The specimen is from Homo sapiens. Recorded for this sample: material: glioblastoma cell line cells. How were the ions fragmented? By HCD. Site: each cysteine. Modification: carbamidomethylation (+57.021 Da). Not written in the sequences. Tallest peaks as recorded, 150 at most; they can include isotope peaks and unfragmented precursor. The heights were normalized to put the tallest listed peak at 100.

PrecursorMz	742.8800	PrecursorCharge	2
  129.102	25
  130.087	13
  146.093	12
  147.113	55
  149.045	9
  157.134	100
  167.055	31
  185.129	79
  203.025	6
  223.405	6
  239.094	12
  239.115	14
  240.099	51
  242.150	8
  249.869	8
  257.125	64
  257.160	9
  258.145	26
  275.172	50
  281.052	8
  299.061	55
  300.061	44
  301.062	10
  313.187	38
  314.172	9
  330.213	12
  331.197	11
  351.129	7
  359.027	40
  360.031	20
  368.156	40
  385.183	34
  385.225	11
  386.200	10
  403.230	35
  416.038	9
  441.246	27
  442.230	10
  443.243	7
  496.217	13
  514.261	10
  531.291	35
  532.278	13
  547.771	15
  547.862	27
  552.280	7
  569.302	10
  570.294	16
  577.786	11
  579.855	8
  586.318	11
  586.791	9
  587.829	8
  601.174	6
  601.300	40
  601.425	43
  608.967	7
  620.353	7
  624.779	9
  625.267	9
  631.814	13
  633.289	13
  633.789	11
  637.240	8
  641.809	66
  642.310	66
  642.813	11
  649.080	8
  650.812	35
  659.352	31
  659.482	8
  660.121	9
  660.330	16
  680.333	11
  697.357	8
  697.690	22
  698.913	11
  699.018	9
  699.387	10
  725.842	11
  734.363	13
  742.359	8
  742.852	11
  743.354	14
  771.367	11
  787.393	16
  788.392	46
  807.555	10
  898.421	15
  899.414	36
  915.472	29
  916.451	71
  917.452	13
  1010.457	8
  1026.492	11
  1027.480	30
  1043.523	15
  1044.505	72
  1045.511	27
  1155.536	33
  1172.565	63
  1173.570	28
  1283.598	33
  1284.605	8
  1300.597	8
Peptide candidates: {"ALQQQQQQ[Deamidated]QQQK": 0.50, "ALQQQQQQQ[Deamidated]QQK": 0.40, "ALQQQQQ[Deamidated]QQQQK": 0.05}
From protein: GRB10-interacting GYF protein 2 (GIGYF2, Q6Y7W6); Position in protein: 974-985; Organism: Homo sapiens
Ion assignments, assuming the first:
ion	m/z
y1-H2O+	129.102
y1-NH3+	130.087
y1+	147.113
a2+	157.134
b2+	185.129
int. LQ	242.150
int. QQ	257.125
y2-H2O+	257.160
y2-NH3+	258.145
y2+	275.172
b3+	313.187
int. QQQ	385.183
y3-NH3+	386.200
y3+	403.230
b4+	441.246
y4-NH3+	514.261
y4+	531.291
b5-NH3+	552.280
b5+	569.302
y9++	586.791
y10++	650.812
y5+	660.330
b6-NH3+	680.333
b6+	697.357
precursor-NH3++	734.363
y6-NH3+	771.367
y6+	788.392
y7-NH3+	899.414
y7+	916.451
y7+ M+1	917.452
y8-NH3+	1027.480
y8+	1044.505
y8+ M+1	1045.511
y9-NH3+	1155.536
y9+	1172.565
y9+ M+1	1173.570
y10-NH3+	1283.598
y10-NH3+ M+1	1284.605